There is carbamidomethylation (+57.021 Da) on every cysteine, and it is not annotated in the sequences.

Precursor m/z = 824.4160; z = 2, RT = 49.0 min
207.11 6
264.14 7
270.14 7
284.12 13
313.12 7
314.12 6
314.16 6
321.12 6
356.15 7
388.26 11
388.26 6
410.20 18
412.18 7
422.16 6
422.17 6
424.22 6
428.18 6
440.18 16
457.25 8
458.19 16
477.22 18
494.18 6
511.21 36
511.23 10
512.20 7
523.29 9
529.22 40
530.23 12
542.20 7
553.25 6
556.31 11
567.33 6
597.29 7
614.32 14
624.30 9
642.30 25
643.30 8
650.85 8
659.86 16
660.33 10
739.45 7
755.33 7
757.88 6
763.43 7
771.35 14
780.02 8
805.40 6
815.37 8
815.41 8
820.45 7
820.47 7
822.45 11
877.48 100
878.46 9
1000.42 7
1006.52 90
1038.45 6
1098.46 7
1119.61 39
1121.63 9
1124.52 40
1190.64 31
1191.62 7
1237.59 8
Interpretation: EAEQALEGGDFLAAVK [high, 99%]
Matched intensity: 57%
Cleavages seen: 9 of 15
Protein match: GTP-binding protein (NEF87_000729, A0ABY6HPQ2)
Organism: Candidatus Lokiarchaeum
Marked peaks:
207.11 6 unassigned
264.14 7 unassigned
270.14 7 unassigned
284.12 13 unassigned
313.12 7 unassigned
314.12 6 unassigned
314.16 6 unassigned
321.12 6 unassigned
356.15 7 unassigned
388.26 11 y4
388.26 6 unassigned
410.20 18 unassigned
412.18 7 unassigned
422.16 6 unassigned
422.17 6 unassigned
424.22 6 unassigned
428.18 6 unassigned
440.18 16 b4-H2O
457.25 8 unassigned
458.19 16 b4
477.22 18 unassigned
494.18 6 unassigned
511.21 36 b5-H2O
511.23 10 unassigned
512.20 7 b5-NH3
523.29 9 unassigned
529.22 40 b5
530.23 12 unassigned
542.20 7 unassigned
553.25 6 unassigned
556.31 11 unassigned
567.33 6 unassigned
597.29 7 unassigned
614.32 14 a6
624.30 9 b6-H2O
642.30 25 b6
643.30 8 unassigned
650.85 8 y13-H2O++
659.86 16 y13++
660.33 10 unassigned
739.45 7 unassigned
755.33 7 unassigned
757.88 6 unassigned
763.43 7 y7
771.35 14 b7
780.02 8 unassigned
805.40 6 unassigned
815.37 8 unassigned
815.41 8 precursor-H2O++
820.45 7 y8
820.47 7 unassigned
822.45 11 unassigned
877.48 100 y9
878.46 9 unassigned
1000.42 7 b10
1006.52 90 y10
1038.45 6 unassigned
1098.46 7 unassigned
1119.61 39 y11
1121.63 9 unassigned
1124.52 40 unassigned
1190.64 31 y12
1191.62 7 unassigned
1237.59 8 unassigned

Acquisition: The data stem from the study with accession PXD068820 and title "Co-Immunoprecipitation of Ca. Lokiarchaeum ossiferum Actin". Sample origin: Candidatus Lokiarchaeum ossiferum. Mild formaldehyde crosslinking, detergent lysis, anti-Lokiactin or IgG magnetic-bead IP; on-bead LysC/trypsin digestion, C18 StageTips; nanoLC (Aurora C18, 60 min gradient) on timsTOF HT in DDA-PASEF mode; FragPipe label-free quantification. Sample conditions: material: formaldehyde-crosslinked cell lysate; treatment: IgG beads (control); extract: immunoprecipitation, on-bead digest. The proteins underwent trypsin digestion. The data come from timsTOF HT.